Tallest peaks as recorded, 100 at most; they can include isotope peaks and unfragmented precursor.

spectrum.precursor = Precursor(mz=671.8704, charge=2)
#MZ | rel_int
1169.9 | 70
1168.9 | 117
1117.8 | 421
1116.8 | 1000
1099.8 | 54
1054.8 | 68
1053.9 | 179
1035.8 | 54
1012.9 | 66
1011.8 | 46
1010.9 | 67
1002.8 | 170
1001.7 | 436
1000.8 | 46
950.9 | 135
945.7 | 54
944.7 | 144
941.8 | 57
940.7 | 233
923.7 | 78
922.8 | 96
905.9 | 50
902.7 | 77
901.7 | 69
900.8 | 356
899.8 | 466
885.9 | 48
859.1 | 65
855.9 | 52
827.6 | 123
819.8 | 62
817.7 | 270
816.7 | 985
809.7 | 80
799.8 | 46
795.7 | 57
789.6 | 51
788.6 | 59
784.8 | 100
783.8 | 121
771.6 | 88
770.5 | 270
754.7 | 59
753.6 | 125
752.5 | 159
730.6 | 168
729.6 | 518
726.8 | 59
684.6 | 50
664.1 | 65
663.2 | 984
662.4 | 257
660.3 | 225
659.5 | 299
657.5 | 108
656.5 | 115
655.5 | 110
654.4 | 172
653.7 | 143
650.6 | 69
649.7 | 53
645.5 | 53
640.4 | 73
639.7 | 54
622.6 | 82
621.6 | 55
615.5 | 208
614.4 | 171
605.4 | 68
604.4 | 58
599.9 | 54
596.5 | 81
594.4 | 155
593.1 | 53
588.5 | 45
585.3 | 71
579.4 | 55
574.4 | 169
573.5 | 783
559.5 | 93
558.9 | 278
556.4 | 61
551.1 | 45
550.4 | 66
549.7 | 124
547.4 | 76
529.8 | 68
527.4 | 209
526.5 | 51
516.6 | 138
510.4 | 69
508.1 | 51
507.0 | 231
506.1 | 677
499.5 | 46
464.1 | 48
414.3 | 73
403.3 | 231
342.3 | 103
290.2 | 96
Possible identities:
#1 LLDGQSGVGLIDR (secure)
Modifications: none
Calculated mass: 1341.7252 Da
Mass error: +0.8 ppm
Intensity explained: 59%
Backbone bonds with an ion: 11 of 12
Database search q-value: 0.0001
Protein match: 3-oxoacyl-[acyl-carrier-protein] synthase (SELMODRAFT_229853, D8QQ18)
Protein positions: 42-54
Observed mass: 1341.726 Da
Order not fixed by the main ion series: G7-V8
Marked peaks: y(11) (1116.8); y(8) (816.7); precursor-H2O++ (663.2); y(5) (573.5); y(7) (729.6); y(10) (1001.7); y(11) iso1 (1117.8); y(11)++ (558.9); y(8) iso1 (817.7); b(8) (770.5); b(10) (940.7); y(3) (403.3); b(5) (527.4); y(12)++ (615.5); b(11) (1053.9); b(7)-NH3 or y(6)-H2O (654.4); b(6) (614.4); y(10) iso1 (1002.8); y(5) iso1 (574.4); y(7) iso1 (730.6); b(8)-H2O (752.5); y(9) (944.7); y(4) (516.6); b(9) (827.6); b(12) (1168.9); b(3) (342.3); b(10)-H2O (922.8); y(2) (290.2); b(8) iso1 (771.6); b(6)-H2O (596.5); b(12) iso1 (1169.9); b(5)-NH3 (510.4); b(11) iso1 (1054.8); y(5)-NH3 (556.4); b(10) iso1 (941.8); b(11)-H2O (1035.8); y(9) iso1 (945.7)

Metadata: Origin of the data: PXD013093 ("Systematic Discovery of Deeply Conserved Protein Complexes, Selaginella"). The sample was obtained from Selaginella moellendorffii. Conditions of this sample: run type: fraction series; material: green tissue; extract: native protein extract, size exclusion chromatography; fraction: SEC fraction 26. The digestion used trypsin. The instrument in this experiment was Orbitrap Fusion Lumos. Fragment masses are of low resolution, good to about 0.5 m/z.